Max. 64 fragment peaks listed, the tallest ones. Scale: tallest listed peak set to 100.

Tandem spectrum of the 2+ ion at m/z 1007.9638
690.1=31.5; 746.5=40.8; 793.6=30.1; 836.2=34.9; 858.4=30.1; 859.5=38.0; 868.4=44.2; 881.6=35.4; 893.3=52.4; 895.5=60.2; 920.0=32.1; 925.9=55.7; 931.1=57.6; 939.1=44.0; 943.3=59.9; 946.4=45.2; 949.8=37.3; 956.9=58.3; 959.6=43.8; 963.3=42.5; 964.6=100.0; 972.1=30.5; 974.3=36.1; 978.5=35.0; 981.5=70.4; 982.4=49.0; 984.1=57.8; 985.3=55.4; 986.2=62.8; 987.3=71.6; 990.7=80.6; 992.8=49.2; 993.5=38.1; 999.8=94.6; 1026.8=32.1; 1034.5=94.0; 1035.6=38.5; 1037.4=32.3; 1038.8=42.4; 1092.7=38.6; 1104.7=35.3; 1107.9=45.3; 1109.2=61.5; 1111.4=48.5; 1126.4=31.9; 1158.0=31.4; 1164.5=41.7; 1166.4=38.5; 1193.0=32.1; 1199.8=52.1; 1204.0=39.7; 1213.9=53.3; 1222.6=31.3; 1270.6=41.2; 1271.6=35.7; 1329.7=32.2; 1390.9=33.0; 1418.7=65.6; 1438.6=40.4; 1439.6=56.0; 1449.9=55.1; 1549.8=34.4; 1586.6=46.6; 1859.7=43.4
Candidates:
* (tmt)-AEFYQIC(cam)EFMYER: 90%
Calculated monoisotopic mass: 2013.9168 Da
Error: -1.8 ppm
Share of listed intensity explained: 15%
Bond coverage: 5 of 12
Protein match: Vacuolar protein sorting-associated protein 8 homolog (VPS8, Q8N3P4)
Protein positions: 903-915
Organism: Homo sapiens
Residues the ladder does not order: A1-E2, Y4-Q5, C7-E8, F9-R13
Fragment ions: 1034.5 y7 | 1438.6 y10 | 793.6 y11^2 | 868.4 b5 | 981.5 b6 | 1270.6 b8 | 982.4 b6 13C | 1035.6 y7 13C | 1271.6 b8 13C

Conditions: This one is from Homo sapiens. Digestion: trypsin. Fragmentation by CID; spectra measured on Orbitrap Fusion Lumos. Fragment m/z values are accurate only to about 0.5.